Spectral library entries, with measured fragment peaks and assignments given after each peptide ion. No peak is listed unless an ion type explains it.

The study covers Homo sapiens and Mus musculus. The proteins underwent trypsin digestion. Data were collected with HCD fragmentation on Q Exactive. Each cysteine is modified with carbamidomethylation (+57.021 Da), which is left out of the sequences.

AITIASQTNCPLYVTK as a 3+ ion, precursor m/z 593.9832
129.102 50 y(1)-H2O
130.087 14 y(1)-NH3
133.043 6 immonium C(cam)
136.076 26 immonium Y
147.113 29 y(1)
157.134 100 a(2)
185.128 45 b(2)
248.160 20 y(2)
268.166 16 b(3)-H2O
286.177 25 b(3)
347.229 22 y(3)
374.207 16 internal PLY
510.292 17 y(4)
682.342 7 y(12)-H2O++
720.430 77 y(6)
863.433 6 y(7)-NH3
880.456 35 y(7)
994.503 24 y(8)
1095.555 20 y(9)
Match probability: 99%

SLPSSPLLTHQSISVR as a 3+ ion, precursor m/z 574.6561
157.097 16 internal PS-CO
167.082 14 internal PS-H2O
173.128 100 a(2)
175.119 38 y(1)
183.110 9 b(2)-H2O
185.092 18 internal PS
201.123 15 b(2)
507.950 33 y(14)+++
508.283 44 b(10)-H2O++
520.794 13 y(9)++
561.330 12 y(5)
625.866 57 y(11)++
660.371 14 y(12)-H2O++
669.378 51 y(12)++
712.895 43 y(13)++
761.422 52 y(14)++
826.449 16 y(7)
927.498 17 y(8)
Match probability: 99%

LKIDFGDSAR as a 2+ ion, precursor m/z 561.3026
84.081 28 immonium K-NH3
86.097 100 immonium L/I
120.081 31 immonium F
175.119 22 y(1)
242.186 29 b(2)
333.189 9 y(3)
355.269 7 b(3)
504.758 25 y(9)++
505.242 7 y(5)
652.300 22 y(6)
767.328 37 y(7)
880.416 66 y(8)
Match probability: 99%